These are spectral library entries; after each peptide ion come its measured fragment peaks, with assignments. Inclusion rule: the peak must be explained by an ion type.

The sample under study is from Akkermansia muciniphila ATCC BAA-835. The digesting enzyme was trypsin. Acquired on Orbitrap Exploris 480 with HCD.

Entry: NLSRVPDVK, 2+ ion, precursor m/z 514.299
129.102 19 y1-H2O
130.086 9 y1-NH3
147.113 23 y1
200.139 11 a2
228.136 3 b2
228.170 4 y2-H2O
246.181 47 y2
454.242 1 b4-NH3
458.261 4 y4
471.268 4 b4
505.783 7 parent-NH3++
542.338 2 a5
553.309 1 b5-NH3
557.331 1 y5
570.336 4 b5
764.400 1 b7-H2O
765.389 4 b7-NH3
782.415 100 b7
800.462 12 y7
881.483 12 b8
913.544 2 y8
Match probability: 99%

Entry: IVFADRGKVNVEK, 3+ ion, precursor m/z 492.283
102.055 1 imm. E
120.081 6 imm. F
129.102 7 y1-H2O
130.086 3 y1-NH3
147.113 6 y1
185.165 38 a2
186.124 2 int GK
213.159 10 b2
258.145 5 y2-H2O
276.155 6 y2
375.224 2 y3
421.567 3 y11+++
465.282 5 y8++
489.267 2 y4
549.793 3 y10-NH3++
558.312 10 y10++
588.334 1 y5
622.839 6 y11-H2O++
623.338 7 y11-NH3++
631.845 100 y11++
672.372 2 y12-H2O++
681.380 36 y12++
773.456 1 y7
Match probability: 99%

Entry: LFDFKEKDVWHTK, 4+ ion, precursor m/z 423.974
110.071 16 imm. H
120.081 100 imm. F
129.102 43 y1-H2O
130.086 6 y1-NH3
147.113 7 y1
230.150 4 y2-H2O
233.164 18 a2
235.107 20 int FD-CO
239.114 6 int HT
248.161 9 y2
263.103 15 int FD
276.171 5 int FK
324.147 7 int WH
335.688 7 y5++
367.212 4 y3-H2O
385.218 13 y3
439.901 17 y10+++
472.242 8 int EKDV
478.244 26 y11+++
512.763 6 y8-H2O++
520.243 4 int DFKE
521.775 7 y8++
527.268 42 y12+++
553.289 4 y4-H2O
571.298 20 y4
576.812 6 y9-H2O++
585.816 21 y9++
650.343 12 y10-H2O++
659.350 30 y10++
670.372 8 y5
707.862 8 y11-H2O++
716.863 30 y11++
767.382 4 y6-H2O
785.394 10 y6
913.486 4 y7
1042.533 8 y8
Match probability: 99%

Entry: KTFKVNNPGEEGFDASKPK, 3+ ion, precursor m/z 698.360
120.080 10 imm. F
129.102 100 y1-H2O
216.134 10 int SK
226.155 10 y2-H2O
244.165 56 y2
284.123 15 int PGE
372.260 8 y3
377.220 8 b3
408.224 7 b7-NH3++
413.167 12 int PGEE
425.229 9 y8++
456.752 7 b8-NH3++
459.294 11 y4
480.742 8 y9-H2O++
485.261 13 b9-NH3++
489.749 8 y9++
493.774 11 b9++
505.316 6 b4
530.331 27 y5
549.782 16 b10-NH3++
558.297 27 b10++
604.382 7 b5
614.306 10 b11-NH3++
622.306 15 y12-H2O++
622.811 27 b11++
631.306 72 y12++
642.813 6 b12-NH3++
645.356 36 y6
651.328 12 b12++
688.334 6 y13++
692.356 16 parent-H2O+++
692.689 42 parent-NH3+++
701.403 6 b6-NH3
718.427 9 b6
782.375 9 b14++
792.426 22 y7
794.886 6 y15++
815.442 21 b7-NH3
832.467 48 b7
849.446 70 y8
858.930 7 y16++
925.457 10 b17++
932.465 15 y17++
932.968 19 y17++ M+1
960.479 9 y9-H2O
974.482 12 y18-NH3++
978.489 50 y9
982.989 28 y18++
1107.530 20 y10
1115.582 10 b10
1164.551 21 y11
1244.620 6 b11
1261.603 20 y12
Match probability: 99%

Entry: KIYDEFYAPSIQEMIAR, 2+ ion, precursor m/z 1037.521
136.075 4 imm. Y
175.119 8 y1
214.191 4 a2
242.186 5 b2
246.157 3 y2
377.256 4 a3
405.249 6 b3
408.141 8 int YDE
490.282 6 y4
520.276 15 b4
619.322 3 y5
621.322 4 a5
631.310 4 b5-H2O
649.318 8 b5
747.381 7 y6
768.392 8 a6
778.373 3 b6-H2O
796.388 13 b6
860.469 4 y7
931.452 7 a7
947.487 5 y8
959.451 13 b7
1002.491 7 a8
1029.017 11 parent-NH3++
1030.488 25 b8
1044.551 100 y9
1115.588 52 y10
1278.652 41 y11
1425.723 19 y12
1554.763 10 y13
1669.796 7 y14
1832.866 9 y15
1833.862 11 y15 M+1
Match probability: 99%